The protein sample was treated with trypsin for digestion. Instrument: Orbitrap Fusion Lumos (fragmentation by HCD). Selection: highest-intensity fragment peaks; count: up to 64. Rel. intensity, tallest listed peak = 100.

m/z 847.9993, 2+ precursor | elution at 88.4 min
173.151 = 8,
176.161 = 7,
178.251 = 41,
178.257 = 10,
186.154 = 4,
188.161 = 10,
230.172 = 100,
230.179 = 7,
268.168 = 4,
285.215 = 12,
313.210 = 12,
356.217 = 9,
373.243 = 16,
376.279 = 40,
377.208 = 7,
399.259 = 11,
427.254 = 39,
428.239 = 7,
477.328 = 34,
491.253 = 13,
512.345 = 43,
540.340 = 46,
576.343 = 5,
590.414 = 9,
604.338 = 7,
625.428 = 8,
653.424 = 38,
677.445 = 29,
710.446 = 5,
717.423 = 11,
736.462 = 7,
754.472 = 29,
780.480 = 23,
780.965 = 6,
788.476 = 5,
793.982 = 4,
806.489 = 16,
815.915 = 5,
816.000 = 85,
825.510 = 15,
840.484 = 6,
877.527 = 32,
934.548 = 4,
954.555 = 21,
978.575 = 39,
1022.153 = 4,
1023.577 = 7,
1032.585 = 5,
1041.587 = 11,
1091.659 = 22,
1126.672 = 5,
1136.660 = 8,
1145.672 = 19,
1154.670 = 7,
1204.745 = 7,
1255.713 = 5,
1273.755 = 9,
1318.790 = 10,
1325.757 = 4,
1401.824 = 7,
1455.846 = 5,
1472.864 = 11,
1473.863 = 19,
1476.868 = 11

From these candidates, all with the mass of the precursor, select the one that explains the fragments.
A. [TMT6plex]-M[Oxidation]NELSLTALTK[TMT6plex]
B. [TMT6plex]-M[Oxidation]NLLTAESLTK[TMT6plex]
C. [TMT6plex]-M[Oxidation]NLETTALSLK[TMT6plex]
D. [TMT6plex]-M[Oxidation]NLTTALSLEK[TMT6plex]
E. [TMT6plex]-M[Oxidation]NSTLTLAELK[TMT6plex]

[TMT6plex]-M[Oxidation]NLLTAESLTK[TMT6plex] (B).

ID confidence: 0.99
Annotation:
tag ion: 230.172
y1+: 376.279
b1+: 377.208
b2-CH4SO+: 427.254
y2+: 477.328
b2+: 491.253
b3-CH4SO+: 540.340
a3+: 576.343
y3+: 590.414
b3+: 604.338
b4-CH4SO+: 653.424
y4+: 677.445
b4+: 717.423
b5-CH4SO+: 754.472
y5-H2O+: 788.476
y5+: 806.489
precursor-CH4SO++: 816.000
b6-CH4SO+: 825.510
y6+: 877.527
b7-CH4SO+: 954.555
y7+: 978.575
b8-CH4SO+: 1041.587
y8+: 1091.659
b9-CH4SO+: 1154.670
y9+: 1204.745
b10-CH4SO+: 1255.713
y10+: 1318.790